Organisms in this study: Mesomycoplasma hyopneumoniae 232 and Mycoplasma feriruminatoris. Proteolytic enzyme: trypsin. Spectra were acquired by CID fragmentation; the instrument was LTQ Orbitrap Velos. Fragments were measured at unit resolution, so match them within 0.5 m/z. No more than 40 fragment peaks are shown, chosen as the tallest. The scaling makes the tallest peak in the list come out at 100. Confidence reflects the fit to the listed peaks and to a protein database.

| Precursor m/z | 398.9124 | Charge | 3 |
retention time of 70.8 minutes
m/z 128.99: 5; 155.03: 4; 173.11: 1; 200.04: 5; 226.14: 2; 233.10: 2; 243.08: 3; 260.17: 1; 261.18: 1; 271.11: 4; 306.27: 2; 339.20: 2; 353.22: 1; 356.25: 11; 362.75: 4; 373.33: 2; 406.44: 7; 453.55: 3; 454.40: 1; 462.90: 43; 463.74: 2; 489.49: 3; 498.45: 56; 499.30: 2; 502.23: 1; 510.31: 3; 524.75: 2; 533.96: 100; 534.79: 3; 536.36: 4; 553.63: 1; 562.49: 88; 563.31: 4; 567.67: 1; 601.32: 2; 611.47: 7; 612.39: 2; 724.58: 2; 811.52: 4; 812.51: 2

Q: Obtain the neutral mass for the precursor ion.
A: 1193.715 Da, i.e. (m/z − 1.00728) × 3.

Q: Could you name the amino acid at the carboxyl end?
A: Residue: lysine (K).

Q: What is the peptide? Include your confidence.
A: AGAALSITHLLK
Certainty: 99%

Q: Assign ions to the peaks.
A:
| m/z | ion |
|---|---|
| 128.99 | b2 |
| 200.04 | b3 |
| 271.11 | b4 |
| 362.75 | y6^2 |
| 373.33 | y3 |
| 406.44 | y7^2 |
| 462.90 | y8^2 |
| 489.49 | y9-H2O^2 |
| 498.45 | y9^2 |
| 510.31 | y4 |
| 533.96 | y10^2 |
| 562.49 | y11^2 |
| 611.47 | y5 |
| 612.39 | y5+i |
| 811.52 | y7 |
| 812.51 | y7+i |

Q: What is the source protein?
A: Signal recognition particle protein (ffh, Q601Z1, Mesomycoplasma hyopneumoniae), residues 254 to 265.

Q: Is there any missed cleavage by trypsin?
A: Zero.